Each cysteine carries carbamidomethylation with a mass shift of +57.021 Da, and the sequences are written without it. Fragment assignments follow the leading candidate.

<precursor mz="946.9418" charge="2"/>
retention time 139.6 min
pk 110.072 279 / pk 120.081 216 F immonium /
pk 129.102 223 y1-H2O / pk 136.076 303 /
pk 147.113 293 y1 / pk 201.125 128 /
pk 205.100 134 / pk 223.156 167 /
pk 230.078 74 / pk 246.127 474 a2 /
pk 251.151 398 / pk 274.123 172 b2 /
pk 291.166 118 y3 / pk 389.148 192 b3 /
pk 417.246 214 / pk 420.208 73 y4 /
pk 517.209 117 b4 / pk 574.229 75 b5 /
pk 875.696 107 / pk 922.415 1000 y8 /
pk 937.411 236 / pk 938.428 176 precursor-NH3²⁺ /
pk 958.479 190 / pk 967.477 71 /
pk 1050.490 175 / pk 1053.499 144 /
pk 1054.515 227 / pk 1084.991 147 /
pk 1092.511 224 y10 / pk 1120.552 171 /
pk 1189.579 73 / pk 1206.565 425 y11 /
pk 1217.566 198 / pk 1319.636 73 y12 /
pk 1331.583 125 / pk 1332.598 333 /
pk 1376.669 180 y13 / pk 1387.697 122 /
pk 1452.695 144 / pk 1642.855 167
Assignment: CLDQGINGLPEFEEGSK
Match confidence: 0.99
Also possible: nothing close
Formula: C80H125N21O30S
Protein match: Aldehyde oxidase (AOX1, Q06278)
Residues: 180-196
Order not shown by the fragments: C1-L2, G8-L9, P10-E13, G15-S16

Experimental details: Species of origin: Homo sapiens. Conditions of this sample: method: Q Exactive, LC-MS/MS. Precursors were fragmented using HCD.